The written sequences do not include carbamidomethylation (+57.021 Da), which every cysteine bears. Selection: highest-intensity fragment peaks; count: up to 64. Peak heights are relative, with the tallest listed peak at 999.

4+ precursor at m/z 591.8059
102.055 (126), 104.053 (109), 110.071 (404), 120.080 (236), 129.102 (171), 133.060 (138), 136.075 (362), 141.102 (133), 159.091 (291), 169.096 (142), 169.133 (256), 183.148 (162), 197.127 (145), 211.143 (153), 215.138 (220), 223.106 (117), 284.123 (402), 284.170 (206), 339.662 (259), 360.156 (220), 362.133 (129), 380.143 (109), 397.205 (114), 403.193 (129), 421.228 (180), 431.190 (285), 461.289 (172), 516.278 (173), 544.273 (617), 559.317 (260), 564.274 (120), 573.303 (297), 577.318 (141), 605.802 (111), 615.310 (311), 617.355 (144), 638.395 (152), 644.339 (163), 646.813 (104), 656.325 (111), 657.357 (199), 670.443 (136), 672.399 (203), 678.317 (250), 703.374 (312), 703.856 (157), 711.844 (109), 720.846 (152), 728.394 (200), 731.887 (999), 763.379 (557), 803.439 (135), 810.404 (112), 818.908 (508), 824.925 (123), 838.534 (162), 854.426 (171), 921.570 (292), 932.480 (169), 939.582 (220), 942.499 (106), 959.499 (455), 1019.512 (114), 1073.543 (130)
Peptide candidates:
  IPADFLAPVETHNPVGEGVHHK, probability 99%
Modified residues: none | Error: -3.3 ppm | Share of listed intensity explained: 48% | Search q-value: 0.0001 | From protein: Glucose-6-phosphate isomerase (LOC116289815, A0A6P8HIW4) | Location: 414-435 | Order not fixed by the main ion series: I1-P2, A3-D4, P8-V9, P14-V15, G16-E17, G18-V19, H21-K22
Peak annotations: b5 (544.273), y7 (763.379), y15^2 (818.908), y9 (959.499), H immonium (110.071), int PAD (284.123), int PADFLA (615.310), int PADF (431.190), int PVETHN (678.317), F immonium (120.080), y2 (284.170), b7 (728.394), b6 (657.357), y3 (421.228), a5 (516.278), y1-H2O (129.102), y16^2 (854.426), a2 (183.148), b2 (211.143), y13^2 (720.846), y5 (577.318), y10 (1073.543), E immonium (102.055), int PVETH (564.274), b4 (397.205), y11^2 (605.802), y12^2 (656.325), y13-H2O^2 (711.844)

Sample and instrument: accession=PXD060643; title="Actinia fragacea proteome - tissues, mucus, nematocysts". The specimen is from Actinia fragacea. Sample conditions: extract: SDT buffer protein extract, trypsin digest. Digestion was done with trypsin. Mass spectrometer: Q Exactive HF. Fragmentation method: HCD.